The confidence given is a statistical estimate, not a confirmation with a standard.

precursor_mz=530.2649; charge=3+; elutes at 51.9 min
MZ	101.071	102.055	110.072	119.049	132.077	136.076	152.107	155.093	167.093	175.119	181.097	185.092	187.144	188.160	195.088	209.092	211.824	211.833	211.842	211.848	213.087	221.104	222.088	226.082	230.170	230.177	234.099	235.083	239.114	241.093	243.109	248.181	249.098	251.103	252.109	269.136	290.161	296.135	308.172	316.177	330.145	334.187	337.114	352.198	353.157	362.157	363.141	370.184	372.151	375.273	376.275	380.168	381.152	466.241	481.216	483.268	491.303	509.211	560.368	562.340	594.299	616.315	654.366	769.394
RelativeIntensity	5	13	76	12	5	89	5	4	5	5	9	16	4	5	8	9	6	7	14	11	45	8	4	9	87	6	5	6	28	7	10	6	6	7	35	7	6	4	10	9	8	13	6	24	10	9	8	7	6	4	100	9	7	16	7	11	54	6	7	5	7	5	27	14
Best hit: LTHNQEPDYDK[TMT6plex]
Chance of being right: 99%
Modifications: a TMT 6/10/11-plex tag on K11
Formula: C66[13C]4H106N17[15N]O24
Precursor mass error: -0.2 ppm
Explained intensity: 72%
Backbone bonds with an ion: 7 of 10
Taxon: Drosophila melanogaster
Marked peaks:
y1: 376.28
y2: 491.30
y3: 654.37
y4: 769.39
b3: 352.20
b4: 466.24
b5: 594.30
b3-H2O: 334.19
a2: 187.14
int PD-CO: 185.09
int PD: 213.09
int TH-H2O: 221.10
int TH: 239.11
int NQ: 243.11
int HN: 252.11
int THN: 353.16
int NQE: 372.15
int HNQ: 380.17
int THNQ: 481.22
int HNQE: 509.21
immonium Q: 101.07
immonium E: 102.06
immonium H: 110.07
immonium Y: 136.08
whole tag: 230.17

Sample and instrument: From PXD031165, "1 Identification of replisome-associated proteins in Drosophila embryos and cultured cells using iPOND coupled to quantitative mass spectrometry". Sample organism: Drosophila melanogaster. Recorded for this sample: material: whole embryos; time: 3-5 h after egg laying (post-MZT); extract: iPOND streptavidin pull-down of EdU-labelled nascent chromatin; multiplexed conditions: EdU pulse and thymidine chase replicates. Digestion of the proteins employed trypsin. Fragmentation technique: HCD.